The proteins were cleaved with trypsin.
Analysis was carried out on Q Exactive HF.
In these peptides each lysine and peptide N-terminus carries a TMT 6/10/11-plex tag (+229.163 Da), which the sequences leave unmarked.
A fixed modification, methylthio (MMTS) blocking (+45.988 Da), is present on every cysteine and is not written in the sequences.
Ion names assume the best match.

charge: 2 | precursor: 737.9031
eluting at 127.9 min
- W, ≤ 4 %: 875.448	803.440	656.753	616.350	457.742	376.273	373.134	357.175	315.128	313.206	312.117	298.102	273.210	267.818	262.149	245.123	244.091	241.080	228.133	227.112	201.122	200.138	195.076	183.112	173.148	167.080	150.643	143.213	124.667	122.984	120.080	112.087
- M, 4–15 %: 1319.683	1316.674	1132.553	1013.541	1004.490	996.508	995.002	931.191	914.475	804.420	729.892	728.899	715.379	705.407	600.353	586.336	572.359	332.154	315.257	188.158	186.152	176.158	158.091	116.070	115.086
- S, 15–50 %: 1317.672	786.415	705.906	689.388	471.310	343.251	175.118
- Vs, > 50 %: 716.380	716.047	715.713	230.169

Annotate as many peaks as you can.
175.118: y1, 262.149: y2, 689.388: y6, 804.420: y7, 875.448: y8, 1004.490: y9, 1132.553: y10, 343.251: b1, 471.310: b2, 600.353: b3, 786.415: b5, 914.475: b6, 1013.541: b7, 158.091: y1-NH3, 245.123: y2-NH3, 332.154: y3-NH3, 996.508: b7-NH3, 315.257: a1, 572.359: a3, 728.899: prec-H2O²⁺, 315.128: internal-ADQ, 112.087: R-NH3 immonium, 230.169: intact tag

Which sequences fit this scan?
LQEADQVLSSR (99%)

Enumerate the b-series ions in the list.
b1, b2, b3, b5, b6 and b7.

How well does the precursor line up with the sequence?
Calculation gives m/z 737.9068, hence an error of -5.0 ppm.

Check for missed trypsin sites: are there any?
None were missed.